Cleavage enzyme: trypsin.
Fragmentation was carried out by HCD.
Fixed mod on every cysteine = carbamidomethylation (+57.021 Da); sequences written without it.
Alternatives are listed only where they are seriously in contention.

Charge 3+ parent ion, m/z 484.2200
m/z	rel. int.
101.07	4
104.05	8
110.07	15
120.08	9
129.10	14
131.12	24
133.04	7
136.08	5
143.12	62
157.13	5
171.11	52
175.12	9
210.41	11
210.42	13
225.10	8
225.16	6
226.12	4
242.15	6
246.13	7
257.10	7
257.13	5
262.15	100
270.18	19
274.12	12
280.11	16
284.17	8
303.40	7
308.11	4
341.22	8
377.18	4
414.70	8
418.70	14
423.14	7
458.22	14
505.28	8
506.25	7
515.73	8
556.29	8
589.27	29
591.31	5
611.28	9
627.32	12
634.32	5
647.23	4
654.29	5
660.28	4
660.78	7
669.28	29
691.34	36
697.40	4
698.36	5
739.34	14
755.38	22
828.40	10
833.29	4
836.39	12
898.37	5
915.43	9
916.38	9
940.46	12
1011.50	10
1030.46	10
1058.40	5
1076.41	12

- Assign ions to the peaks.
  175.12 [y1], 262.15 [y2], 377.18 [y3], 505.28 [y4], 634.32 [y5], 691.34 [y6], 828.40 [y7], 414.70 [y7 2+], 915.43 [y8], 458.22 [y8 2+], 1030.46 [y9], 515.73 [y9 2+], 589.27 [y10 2+], 669.28 [y11 2+], 274.12 [b2], 660.28 [y11-H2O 2+], 660.78 [y11-NH3 2+], 246.13 [a2], 225.10 [internal SH], 280.11 [internal CF-CO], 308.11 [internal CF], 423.14 [internal CFD], 110.07 [immonium H], 120.08 [immonium F], 133.04 [immonium C(cam)]

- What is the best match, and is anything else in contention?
  - ICFDSHGEKDSR [0.99]
Probably mixed in: AVVAVAGQGAAASNHK [z=3] - 171.11 [b2], 270.18 [b3], 284.17 [y2], 341.22 [b4], 556.29 [y5], 627.32 [y6], 698.36 [y7], 755.38 [y8], 940.46 [y10], 1011.50 [y11]